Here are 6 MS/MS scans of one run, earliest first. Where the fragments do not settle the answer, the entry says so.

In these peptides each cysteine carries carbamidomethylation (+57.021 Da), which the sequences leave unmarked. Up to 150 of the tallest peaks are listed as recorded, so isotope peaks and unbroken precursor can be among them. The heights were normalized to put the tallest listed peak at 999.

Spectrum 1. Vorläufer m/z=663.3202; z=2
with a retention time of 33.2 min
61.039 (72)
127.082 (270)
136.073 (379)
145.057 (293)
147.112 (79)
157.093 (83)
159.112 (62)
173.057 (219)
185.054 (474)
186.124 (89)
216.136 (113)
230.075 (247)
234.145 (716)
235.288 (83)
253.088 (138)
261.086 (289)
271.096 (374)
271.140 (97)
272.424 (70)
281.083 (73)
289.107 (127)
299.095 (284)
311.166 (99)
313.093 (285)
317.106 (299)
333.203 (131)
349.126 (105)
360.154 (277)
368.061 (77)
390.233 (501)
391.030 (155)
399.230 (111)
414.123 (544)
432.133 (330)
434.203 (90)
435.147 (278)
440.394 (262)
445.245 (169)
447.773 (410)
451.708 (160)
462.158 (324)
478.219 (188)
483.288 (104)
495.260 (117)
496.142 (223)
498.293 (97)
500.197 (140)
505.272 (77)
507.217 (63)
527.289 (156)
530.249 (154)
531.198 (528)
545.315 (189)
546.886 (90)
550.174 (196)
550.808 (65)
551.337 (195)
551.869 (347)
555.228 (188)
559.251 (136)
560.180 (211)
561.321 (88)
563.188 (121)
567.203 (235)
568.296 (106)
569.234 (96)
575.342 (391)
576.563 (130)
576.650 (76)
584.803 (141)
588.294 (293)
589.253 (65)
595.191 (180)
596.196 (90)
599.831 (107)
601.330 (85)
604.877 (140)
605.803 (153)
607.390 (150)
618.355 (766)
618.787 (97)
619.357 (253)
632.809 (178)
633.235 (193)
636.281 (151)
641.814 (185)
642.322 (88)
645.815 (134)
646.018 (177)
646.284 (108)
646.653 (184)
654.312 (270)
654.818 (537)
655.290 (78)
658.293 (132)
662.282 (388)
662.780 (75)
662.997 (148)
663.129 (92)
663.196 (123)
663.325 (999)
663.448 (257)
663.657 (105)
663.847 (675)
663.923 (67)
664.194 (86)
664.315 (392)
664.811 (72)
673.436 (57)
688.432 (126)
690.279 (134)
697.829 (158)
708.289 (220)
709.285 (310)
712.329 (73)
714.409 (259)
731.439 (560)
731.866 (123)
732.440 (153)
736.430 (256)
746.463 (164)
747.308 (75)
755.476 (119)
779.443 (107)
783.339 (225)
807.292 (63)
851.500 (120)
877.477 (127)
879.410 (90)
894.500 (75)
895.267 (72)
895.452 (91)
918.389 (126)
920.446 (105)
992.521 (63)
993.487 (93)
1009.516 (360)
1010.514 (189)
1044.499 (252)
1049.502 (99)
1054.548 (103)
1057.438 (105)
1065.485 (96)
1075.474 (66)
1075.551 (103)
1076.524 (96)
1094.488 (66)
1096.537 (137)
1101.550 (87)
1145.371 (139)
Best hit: DGGSDYLGK[Carbamyl]GVSK, probability 90%
Calculated monoisotopic mass: 1324.6259 Da
Intensity explained: 32%
Precursor neutral mass: 1324.626 Da
Residues the ladder does not order: G10-V11
Fragment matches:
147.112 → y_1
234.145 → y_2
390.233 → y_4
561.321 → y_5
618.355 → y_6
731.439 → y_7
894.500 → y_8
1009.516 → y_9
505.272 → y_9^2
1096.537 → y_10
605.803 → y_12^2
173.057 → b_2
230.075 → b_3
317.106 → b_4
432.133 → b_5
595.191 → b_6
708.289 → b_7
216.136 → y_2-H2O
601.330 → y_6-NH3
714.409 → y_7-NH3
877.477 → y_8-NH3
568.296 → y_11-H2O^2
299.095 → b_4-H2O
414.123 → b_5-H2O
690.279 → b_7-H2O
918.389 → b_9-H2O
1075.474 → b_11-NH3
567.203 → a_6
654.312 → p-H2O^2
654.818 → p-NH3^2
399.230 → internal-LGK[Carbamyl]G
136.073 → imm(Y)
596.196 → b_6+i
619.357 → y_6+i
732.440 → y_7+i
1010.514 → y_9+i

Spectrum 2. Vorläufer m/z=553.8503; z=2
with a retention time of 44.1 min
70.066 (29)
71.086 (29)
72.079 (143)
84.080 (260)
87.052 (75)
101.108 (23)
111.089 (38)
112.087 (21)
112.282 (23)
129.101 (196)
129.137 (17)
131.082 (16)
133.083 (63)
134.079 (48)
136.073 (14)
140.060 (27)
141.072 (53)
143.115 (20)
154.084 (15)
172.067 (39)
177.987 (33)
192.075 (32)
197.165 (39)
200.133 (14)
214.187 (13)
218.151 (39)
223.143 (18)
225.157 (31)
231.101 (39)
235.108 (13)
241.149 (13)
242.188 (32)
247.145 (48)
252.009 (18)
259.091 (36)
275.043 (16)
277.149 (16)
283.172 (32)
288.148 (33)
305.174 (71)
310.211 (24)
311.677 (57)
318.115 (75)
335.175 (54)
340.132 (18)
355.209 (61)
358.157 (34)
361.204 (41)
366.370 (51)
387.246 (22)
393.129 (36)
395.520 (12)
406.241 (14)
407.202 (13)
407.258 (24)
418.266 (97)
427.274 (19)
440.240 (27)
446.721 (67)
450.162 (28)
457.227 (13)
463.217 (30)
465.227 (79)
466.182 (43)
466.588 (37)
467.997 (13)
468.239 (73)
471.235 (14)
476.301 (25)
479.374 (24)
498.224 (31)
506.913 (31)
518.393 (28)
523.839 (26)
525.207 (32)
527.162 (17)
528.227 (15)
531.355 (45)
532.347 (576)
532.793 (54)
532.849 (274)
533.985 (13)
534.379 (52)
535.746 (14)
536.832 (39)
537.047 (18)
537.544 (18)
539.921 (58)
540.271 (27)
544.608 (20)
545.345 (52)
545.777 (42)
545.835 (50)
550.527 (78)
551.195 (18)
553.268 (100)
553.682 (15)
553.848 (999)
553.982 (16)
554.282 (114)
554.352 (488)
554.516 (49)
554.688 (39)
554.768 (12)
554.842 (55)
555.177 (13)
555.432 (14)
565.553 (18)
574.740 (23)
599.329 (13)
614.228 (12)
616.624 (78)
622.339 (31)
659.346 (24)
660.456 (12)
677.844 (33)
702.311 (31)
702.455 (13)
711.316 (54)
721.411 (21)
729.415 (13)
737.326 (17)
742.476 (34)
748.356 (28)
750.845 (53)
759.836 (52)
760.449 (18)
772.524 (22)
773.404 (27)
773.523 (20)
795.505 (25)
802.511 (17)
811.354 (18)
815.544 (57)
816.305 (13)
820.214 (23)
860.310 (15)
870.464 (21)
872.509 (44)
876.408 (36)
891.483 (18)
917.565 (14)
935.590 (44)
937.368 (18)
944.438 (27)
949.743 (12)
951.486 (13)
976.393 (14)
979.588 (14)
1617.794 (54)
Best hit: unassigned
Precursor neutral mass: 1105.686 Da

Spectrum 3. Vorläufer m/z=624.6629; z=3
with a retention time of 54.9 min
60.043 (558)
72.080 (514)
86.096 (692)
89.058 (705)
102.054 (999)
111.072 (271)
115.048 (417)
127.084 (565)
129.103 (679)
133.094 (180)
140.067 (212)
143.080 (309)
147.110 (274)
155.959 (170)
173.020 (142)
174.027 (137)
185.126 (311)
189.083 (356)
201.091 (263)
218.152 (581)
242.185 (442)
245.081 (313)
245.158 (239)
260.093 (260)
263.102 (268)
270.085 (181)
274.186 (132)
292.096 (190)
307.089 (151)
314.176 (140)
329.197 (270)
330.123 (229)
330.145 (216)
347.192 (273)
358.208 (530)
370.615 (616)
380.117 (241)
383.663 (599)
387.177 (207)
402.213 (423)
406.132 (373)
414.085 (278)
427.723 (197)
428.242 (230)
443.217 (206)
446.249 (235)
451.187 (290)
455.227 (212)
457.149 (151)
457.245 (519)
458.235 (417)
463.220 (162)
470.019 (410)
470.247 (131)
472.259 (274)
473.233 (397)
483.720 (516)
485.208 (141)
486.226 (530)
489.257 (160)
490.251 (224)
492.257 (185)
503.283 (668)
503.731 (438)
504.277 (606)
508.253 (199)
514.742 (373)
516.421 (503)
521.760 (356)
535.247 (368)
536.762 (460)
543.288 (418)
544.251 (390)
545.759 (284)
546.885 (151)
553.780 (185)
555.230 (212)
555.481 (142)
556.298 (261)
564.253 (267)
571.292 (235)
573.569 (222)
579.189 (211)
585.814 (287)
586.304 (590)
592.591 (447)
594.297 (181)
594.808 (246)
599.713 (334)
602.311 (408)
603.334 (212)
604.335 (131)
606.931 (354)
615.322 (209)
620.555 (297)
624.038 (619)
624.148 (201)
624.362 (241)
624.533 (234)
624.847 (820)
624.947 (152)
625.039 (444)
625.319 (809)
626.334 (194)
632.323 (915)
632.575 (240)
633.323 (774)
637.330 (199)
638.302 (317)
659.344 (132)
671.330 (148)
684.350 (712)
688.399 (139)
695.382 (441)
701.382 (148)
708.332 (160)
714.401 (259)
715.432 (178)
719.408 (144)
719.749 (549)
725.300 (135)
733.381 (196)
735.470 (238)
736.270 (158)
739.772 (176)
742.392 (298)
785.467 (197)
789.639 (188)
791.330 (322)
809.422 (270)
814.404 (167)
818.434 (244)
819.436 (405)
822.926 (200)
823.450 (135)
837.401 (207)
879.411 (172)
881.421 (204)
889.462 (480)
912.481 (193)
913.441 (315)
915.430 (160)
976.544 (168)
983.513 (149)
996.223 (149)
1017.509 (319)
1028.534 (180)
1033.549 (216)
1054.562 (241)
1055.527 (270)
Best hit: LAEEIQK[Carbamyl]GAASVEGVEAK, probability 90%
Calculated monoisotopic mass: 1870.9636 Da
Intensity explained: 24%
Precursor neutral mass: 1870.967 Da
Residues the ladder does not order: L1-A2, G14-V15
Fragment matches:
147.110 → y_1
218.152 → y_2
347.192 → y_3
503.283 → y_5
632.323 → y_6
818.434 → y_8
889.462 → y_9
1017.509 → y_11
594.808 → y_12^2
185.126 → b_2
314.176 → b_3
443.217 → b_4
556.298 → b_5
684.350 → b_6
912.481 → b_8
983.513 → b_9
492.257 → b_9^2
1054.562 → b_10
571.292 → b_11^2
129.103 → y_1-H2O
428.242 → y_4-H2O
585.814 → y_12-H2O^2
586.304 → y_12-NH3^2
72.080 → imm(V)
86.096 → imm(L/I)
102.054 → imm(E)
633.323 → y_6+i

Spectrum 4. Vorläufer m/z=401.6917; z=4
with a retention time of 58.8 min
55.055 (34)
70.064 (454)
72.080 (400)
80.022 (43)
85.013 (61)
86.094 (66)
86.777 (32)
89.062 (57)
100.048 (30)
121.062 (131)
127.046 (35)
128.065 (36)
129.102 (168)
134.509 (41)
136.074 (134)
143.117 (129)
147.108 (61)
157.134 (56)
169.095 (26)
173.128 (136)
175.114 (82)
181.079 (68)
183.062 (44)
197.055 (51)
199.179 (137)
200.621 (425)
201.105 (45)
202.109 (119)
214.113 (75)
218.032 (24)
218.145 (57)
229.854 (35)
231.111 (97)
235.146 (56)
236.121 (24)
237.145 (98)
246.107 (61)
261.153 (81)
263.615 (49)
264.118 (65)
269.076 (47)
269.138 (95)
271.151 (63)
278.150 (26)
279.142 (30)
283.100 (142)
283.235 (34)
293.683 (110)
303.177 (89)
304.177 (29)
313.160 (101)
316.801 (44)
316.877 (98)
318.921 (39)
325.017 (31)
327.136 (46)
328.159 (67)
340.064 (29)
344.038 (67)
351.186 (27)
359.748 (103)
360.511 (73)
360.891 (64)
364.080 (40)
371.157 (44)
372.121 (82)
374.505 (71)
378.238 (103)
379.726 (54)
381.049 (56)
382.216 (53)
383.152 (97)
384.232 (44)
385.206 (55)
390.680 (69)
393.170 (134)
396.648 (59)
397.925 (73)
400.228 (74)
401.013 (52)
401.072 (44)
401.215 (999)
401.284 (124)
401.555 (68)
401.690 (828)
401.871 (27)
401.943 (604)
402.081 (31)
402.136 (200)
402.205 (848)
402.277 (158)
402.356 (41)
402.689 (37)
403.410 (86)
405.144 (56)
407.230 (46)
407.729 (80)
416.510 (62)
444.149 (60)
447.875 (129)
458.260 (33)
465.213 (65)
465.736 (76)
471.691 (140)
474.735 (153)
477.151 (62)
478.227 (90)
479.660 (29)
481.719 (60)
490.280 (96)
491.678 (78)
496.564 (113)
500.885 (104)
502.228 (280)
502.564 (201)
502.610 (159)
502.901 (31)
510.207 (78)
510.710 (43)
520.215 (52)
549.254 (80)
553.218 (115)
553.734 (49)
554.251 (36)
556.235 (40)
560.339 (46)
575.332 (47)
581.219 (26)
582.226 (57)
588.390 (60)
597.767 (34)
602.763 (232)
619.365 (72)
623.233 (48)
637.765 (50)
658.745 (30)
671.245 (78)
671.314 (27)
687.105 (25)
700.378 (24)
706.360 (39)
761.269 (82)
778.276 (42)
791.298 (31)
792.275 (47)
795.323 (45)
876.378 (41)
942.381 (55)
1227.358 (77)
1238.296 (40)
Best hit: unidentified
Precursor neutral mass: 1602.738 Da

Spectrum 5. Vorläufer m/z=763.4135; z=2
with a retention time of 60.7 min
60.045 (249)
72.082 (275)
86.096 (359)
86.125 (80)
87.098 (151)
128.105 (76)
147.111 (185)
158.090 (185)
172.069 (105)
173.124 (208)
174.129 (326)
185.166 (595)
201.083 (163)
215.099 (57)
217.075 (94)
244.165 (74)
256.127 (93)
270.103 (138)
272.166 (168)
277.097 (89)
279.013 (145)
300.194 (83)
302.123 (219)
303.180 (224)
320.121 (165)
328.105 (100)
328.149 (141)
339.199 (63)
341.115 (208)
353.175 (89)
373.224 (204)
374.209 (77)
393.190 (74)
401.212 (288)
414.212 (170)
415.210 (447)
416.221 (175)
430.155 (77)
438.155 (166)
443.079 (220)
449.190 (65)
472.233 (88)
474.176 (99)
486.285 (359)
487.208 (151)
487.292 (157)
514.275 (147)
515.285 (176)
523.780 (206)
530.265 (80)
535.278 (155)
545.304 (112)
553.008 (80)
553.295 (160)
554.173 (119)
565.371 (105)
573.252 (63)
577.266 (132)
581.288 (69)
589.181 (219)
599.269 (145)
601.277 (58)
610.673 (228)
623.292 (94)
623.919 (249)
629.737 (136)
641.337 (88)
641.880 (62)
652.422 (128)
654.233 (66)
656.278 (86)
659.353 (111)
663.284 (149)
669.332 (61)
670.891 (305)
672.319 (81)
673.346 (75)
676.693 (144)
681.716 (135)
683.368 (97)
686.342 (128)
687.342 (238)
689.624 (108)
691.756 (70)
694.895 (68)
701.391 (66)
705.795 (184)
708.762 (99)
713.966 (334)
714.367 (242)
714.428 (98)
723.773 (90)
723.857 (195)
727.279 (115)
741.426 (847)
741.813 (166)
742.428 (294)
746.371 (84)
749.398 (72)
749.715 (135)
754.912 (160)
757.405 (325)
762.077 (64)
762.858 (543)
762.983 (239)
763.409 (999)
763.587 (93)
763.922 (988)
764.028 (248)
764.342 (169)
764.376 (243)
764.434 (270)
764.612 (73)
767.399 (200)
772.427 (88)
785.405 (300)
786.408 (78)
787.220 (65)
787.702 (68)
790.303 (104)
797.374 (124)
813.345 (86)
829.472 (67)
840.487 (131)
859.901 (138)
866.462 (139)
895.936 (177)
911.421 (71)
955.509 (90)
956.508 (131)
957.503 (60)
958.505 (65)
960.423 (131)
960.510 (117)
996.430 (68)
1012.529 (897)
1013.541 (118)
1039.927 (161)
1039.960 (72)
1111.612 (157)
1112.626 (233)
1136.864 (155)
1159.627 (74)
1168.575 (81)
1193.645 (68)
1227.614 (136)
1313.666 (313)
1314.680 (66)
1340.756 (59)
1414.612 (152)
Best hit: VLSDVGDVPVQEIR, probability 75%
Precursor neutral mass: 1524.812 Da
Fragment matches:
545.304 → y_4
741.426 → y_6
840.487 → y_7
955.509 → y_8
1012.529 → y_9
1111.612 → y_10
1313.666 → y_12
300.194 → b_3
686.342 → b_7
785.405 → b_8
158.090 → y_1-NH3
553.295 → b_6-H2O
767.399 → b_8-H2O
185.166 → a_2
757.405 → a_8
754.912 → p-NH3^2
763.409 → p^2
60.045 → imm(S)
72.082 → imm(V)
86.096 → imm(L/I)
742.428 → y_6+i
786.408 → b_8+i
1013.541 → y_9+i
1314.680 → y_12+i

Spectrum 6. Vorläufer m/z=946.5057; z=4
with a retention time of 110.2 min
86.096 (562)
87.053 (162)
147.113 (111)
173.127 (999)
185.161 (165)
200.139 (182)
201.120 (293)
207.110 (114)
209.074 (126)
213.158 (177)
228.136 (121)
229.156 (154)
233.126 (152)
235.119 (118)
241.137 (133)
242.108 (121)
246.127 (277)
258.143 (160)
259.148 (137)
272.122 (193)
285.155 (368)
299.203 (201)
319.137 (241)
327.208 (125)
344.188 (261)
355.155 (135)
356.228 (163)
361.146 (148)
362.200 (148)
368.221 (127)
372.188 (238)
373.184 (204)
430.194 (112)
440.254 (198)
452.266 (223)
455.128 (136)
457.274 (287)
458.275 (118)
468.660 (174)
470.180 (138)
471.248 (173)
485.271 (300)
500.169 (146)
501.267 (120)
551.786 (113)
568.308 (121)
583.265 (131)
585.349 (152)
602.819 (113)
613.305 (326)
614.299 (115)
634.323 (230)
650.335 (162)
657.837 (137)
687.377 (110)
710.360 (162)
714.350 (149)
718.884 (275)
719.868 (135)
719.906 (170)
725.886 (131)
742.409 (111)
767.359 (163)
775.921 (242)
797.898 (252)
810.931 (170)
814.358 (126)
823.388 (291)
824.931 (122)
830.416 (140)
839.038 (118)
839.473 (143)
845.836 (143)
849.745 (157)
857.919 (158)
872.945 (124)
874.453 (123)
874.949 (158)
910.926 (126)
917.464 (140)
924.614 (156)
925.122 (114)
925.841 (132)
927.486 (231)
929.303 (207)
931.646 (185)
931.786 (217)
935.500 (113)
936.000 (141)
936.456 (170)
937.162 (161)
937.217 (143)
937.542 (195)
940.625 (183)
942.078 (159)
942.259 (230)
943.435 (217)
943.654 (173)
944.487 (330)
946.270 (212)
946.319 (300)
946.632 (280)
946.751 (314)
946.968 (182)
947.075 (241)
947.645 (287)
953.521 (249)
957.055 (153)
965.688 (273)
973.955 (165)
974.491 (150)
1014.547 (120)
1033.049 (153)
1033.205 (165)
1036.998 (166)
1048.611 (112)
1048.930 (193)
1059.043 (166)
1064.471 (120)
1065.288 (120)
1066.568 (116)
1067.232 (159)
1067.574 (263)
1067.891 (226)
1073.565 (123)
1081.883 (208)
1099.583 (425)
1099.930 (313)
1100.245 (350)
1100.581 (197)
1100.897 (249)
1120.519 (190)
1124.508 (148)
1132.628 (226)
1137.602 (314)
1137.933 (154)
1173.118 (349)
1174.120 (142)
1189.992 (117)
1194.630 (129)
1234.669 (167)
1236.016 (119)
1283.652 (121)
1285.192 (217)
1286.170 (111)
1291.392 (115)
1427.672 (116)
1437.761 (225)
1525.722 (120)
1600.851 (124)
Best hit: TVGNIVTGDDLQTQVIIQHQALPCLLN[Deamidated]LLNTNHK via the M+1 peak, probability 20%; TVGNIVTGDDLQTQ[Deamidated]VIIQHQALPCLLNLLNTNHK via the M+1 peak, probability 15%; TVGNIVTGDDLQTQVIIQ[Deamidated]HQALPCLLNLLNTNHK via the M+1 peak, probability 10%; TVGNIVTGDDLQTQVIIQHQ[Deamidated]ALPCLLNLLNTNHK via the M+1 peak, probability 10%
Precursor neutral mass: 3781.994 Da (M+1 peak)
Fragment matches, taking the likeliest candidate:
147.113 → y_1
613.305 → y_5
839.473 → y_7
1437.761 → y_12
775.921 → y_13^2
1234.669 → y_21^2
1285.192 → y_22^2
1033.205 → y_27^3
1137.602 → y_30^3
201.120 → b_2
258.143 → b_3
372.188 → b_4
485.271 → b_5
742.409 → b_8
1173.118 → b_22^2
710.360 → y_12-H2O^2
355.155 → b_4-NH3
173.127 → a_2
457.274 → a_5
285.155 → internal-GNI
86.096 → imm(L/I)
458.275 → a_5+i
1137.933 → y_30^3+i

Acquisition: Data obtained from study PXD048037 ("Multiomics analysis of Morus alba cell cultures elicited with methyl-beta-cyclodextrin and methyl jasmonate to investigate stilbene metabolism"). The biological material was derived from Morus alba. Sample details: material: suspension culture cells; extract: total protein, phenol extraction, tryptic digest. Enzyme used for proteolysis: trypsin. MS2 spectra: CID, acquired on 6550 iFunnel Q-TOF LC/MS.